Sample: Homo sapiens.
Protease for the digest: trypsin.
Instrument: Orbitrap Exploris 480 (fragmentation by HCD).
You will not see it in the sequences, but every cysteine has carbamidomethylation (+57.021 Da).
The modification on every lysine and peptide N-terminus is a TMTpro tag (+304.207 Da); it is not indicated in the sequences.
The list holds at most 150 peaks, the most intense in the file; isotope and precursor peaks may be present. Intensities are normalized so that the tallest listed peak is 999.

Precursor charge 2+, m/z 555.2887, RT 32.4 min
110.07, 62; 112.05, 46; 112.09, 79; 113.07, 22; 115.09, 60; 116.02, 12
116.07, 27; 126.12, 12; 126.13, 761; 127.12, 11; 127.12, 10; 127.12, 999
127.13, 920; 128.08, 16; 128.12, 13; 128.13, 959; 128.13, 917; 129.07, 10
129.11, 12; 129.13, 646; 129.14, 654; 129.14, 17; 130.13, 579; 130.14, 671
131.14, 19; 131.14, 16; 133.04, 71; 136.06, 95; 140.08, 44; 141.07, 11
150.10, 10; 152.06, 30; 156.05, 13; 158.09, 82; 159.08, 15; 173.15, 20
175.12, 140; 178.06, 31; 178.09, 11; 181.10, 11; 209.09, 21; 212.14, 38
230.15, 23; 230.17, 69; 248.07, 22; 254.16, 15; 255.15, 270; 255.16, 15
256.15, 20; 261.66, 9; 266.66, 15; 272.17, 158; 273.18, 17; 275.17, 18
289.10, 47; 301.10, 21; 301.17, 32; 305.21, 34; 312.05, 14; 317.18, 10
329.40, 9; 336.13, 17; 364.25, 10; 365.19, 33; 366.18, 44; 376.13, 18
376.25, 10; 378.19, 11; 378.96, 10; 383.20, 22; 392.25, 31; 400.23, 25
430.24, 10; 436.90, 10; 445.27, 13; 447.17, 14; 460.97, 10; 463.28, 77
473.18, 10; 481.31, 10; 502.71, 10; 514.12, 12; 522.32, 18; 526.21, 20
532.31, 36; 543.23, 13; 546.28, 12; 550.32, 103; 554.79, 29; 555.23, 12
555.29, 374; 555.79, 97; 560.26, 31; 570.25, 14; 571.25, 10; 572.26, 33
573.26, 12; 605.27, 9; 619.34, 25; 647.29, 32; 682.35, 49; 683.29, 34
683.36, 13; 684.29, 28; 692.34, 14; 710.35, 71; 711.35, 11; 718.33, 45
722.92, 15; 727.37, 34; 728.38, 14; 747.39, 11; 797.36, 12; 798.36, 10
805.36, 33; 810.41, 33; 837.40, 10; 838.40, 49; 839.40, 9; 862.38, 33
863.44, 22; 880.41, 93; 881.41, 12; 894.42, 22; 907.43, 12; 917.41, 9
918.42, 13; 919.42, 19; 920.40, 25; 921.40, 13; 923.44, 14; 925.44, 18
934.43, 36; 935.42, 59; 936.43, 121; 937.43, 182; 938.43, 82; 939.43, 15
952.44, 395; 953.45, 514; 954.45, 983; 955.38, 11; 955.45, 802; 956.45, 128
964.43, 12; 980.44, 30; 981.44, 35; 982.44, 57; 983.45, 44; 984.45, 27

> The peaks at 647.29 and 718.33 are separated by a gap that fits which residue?
Gap 71.04: alanine (A), residue mass 71.04.

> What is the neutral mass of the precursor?
Evaluating 2 × (m/z − 1.00728) gives 1108.563 Da.

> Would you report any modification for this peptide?
No, nothing to report.

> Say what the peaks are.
{"175.12": "y1", "272.17": "y2", "400.23": "y3", "560.26": "y4", "647.29": "y5", "718.33": "y6", "392.25": "b1", "463.28": "b2", "550.32": "b3", "710.35": "b4", "838.40": "b5", "158.09": "y1-NH3", "254.16": "y2-H2O", "255.15": "y2-NH3", "383.20": "y3-NH3", "543.23": "y4-NH3", "445.27": "b2-H2O", "532.31": "b3-H2O", "692.34": "b4-H2O", "364.25": "a1", "522.32": "a3", "682.35": "a4", "810.41": "a5", "546.28": "prec-H2O 2+", "555.29": "prec 2+", "376.13": "int SCQ", "447.17": "int ASCQ", "473.18": "int SCQP", "112.09": "immonium R-NH3", "129.11": "immonium R", "133.04": "immonium C(cam)", "305.21": "tag ion", "126.12": "tag reporter", "126.13": "tag reporter", "127.12": "tag reporter", "127.12": "tag reporter", "127.13": "tag reporter", "128.12": "tag reporter", "128.13": "tag reporter", "128.13": "tag reporter", "129.13": "tag reporter", "129.14": "tag reporter", "129.14": "tag reporter", "130.13": "tag reporter", "130.14": "tag reporter", "131.14": "tag reporter", "131.14": "tag reporter", "256.15": "y2-NH3 M+1", "273.18": "y2 M+1", "555.79": "prec 2+ M+1", "683.36": "a4 M+1", "711.35": "b4 M+1", "839.40": "b5 M+1"}

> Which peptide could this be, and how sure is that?
SASCQPR
Reliability: almost certain, 99%
Close rivals: -

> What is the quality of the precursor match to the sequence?
The computed m/z is 555.2883; the error is therefore +0.8 ppm.

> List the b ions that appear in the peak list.
b1, b2, b3, b4 and b5.